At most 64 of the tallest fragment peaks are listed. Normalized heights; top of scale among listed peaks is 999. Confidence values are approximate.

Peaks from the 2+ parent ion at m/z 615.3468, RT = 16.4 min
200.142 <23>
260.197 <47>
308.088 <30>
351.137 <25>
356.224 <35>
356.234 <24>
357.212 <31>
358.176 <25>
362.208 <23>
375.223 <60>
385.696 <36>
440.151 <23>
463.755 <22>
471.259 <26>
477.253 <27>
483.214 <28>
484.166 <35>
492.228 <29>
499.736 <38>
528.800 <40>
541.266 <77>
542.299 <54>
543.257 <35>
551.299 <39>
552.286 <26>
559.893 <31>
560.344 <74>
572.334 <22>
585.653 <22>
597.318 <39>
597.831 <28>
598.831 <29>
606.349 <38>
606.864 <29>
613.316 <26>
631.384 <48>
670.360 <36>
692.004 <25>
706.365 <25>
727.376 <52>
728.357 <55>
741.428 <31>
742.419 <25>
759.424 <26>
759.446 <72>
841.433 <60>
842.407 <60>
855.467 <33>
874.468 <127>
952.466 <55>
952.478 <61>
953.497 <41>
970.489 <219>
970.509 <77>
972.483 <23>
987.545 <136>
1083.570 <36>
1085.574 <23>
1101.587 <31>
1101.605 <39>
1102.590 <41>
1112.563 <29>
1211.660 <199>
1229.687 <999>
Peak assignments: 260.197 y2 +IK, 375.223 y3 +D, 560.344 y5 +GK, 631.384 y6 +A, 759.446 y7 +Q, 874.468 y8 +D, 987.545 y9 +L, 1101.587 y10 +N, 551.299 y10²⁺, 356.234 b3 +KNL, 471.259 b4 +D, 670.360 b6 +QA, 727.376 b7 +G, 855.467 b8 +K, 970.489 b9 +D, 1083.570 b10 +I, 542.299 b10²⁺, 357.212 y3-H2O, 741.428 y7-H2O, 742.419 y7-NH3, 970.509 y9-NH3, 952.478 b9-H2O, 606.349 parent-H2O²⁺, 1229.687 parent, 1102.590 y10 iso1
Proposed sequence: KNLDQAGKDIK
Conf.: secure, 99%
Mods: none | Monoisotopic mass: 1228.6776 Da | Cleavages seen: 10 of 10 | Order not fixed by the main ion series: none

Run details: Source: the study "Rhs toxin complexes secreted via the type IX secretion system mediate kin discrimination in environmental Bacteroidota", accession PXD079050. Species sampled: Chryseobacterium nematophagum. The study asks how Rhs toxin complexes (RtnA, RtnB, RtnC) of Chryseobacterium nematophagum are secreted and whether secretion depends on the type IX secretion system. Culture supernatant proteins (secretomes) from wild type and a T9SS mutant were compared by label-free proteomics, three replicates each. Experimental condition: material: culture supernatant (secreted proteins); time: overnight culture; extract: TCA precipitation. The peptides come from proteins digested with trypsin. The mass spectrometer was timsTOF HT.